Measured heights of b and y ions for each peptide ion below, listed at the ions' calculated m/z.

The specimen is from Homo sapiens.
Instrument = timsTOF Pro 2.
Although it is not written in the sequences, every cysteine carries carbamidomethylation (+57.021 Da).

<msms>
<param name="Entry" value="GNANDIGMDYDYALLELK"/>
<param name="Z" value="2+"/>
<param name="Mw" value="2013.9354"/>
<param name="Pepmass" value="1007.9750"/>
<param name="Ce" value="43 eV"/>
<mz>472.179 260.197 1430.687 615.408 357.152 849.508 1166.442 1127.598 773.325 686.445 1242.625 1373.666 1543.771 502.324 585.263</mz>
<intensity>1.00 0.70 0.70 0.52 0.51 0.49 0.35 0.31 0.30 0.17 0.14 0.14 0.14 0.13 0.13</intensity>
<ann>"b5" "y2" "y12" "y5" "b4" "y7" "b11" "y9" "b8" "y6" "y10" "y11" "y13" "y4" "b6"</ann>
</msms>

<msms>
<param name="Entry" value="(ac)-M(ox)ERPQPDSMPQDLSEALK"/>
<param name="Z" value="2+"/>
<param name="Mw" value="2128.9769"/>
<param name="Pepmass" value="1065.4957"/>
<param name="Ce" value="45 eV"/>
<mz>547.309 1218.604 331.234 475.197 1000.531 1131.571 260.197 700.308 660.393 912.388</mz>
<intensity>1.00 0.94 0.92 0.46 0.40 0.40 0.27 0.23 0.19 0.19</intensity>
<ann>"y5" "y11" "y3" "b3" "y9" "y10" "y2" "b5" "y6" "b7"</ann>
</msms>

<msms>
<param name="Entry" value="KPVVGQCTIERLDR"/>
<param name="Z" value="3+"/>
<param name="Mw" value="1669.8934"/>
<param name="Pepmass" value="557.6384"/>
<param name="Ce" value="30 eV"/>
<mz>595.801 624.312 290.146 723.380 673.846 902.505 424.292 771.906 1190.595 559.331</mz>
<intensity>1.00 1.00 0.88 0.61 0.59 0.57 0.46 0.39 0.38 0.33</intensity>
<ann>"y9^2+" "y10^2+" "y2" "y12^2+" "y11^2+" "y7" "b4" "y13^2+" "y9" "y4"</ann>
</msms>

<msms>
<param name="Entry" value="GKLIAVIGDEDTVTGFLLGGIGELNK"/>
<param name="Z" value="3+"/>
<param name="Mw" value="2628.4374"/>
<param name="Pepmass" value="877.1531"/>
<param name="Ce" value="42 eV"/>
<mz>560.304 261.156 606.827 808.930 503.282 900.515 730.409 1160.667 483.329 706.885 299.208 673.388 979.036 787.431 507.303 582.397 865.472 817.443 1318.737 374.240 450.761 1616.853 695.481 412.292 996.572 1013.599 1311.715</mz>
<intensity>1.00 0.78 0.73 0.69 0.63 0.58 0.55 0.53 0.48 0.47 0.45 0.38 0.37 0.33 0.31 0.31 0.31 0.30 0.28 0.26 0.26 0.26 0.13 0.12 0.11 0.11 0.11</intensity>
<ann>"y5" "y2" "b12^2+" "b16^2+" "y4" "y9" "y7" "y11" "b5" "b14^2+" "b3" "y6" "b20^2+" "y8" "y10^2+" "b6" "b17^2+" "y16^2+" "y13" "y3" "y9^2+" "b16" "b7" "b4" "b10" "y10" "b13"</ann>
</msms>

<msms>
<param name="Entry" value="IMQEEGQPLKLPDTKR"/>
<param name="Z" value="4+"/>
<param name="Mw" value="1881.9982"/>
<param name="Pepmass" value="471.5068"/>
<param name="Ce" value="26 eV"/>
<mz>303.214 404.262 616.341 429.264 729.425 534.332 502.233</mz>
<intensity>1.00 0.91 0.61 0.48 0.36 0.32 0.29</intensity>
<ann>"y2" "y3" "y5" "y7^2+" "y6" "y9^2+" "b4"</ann>
</msms>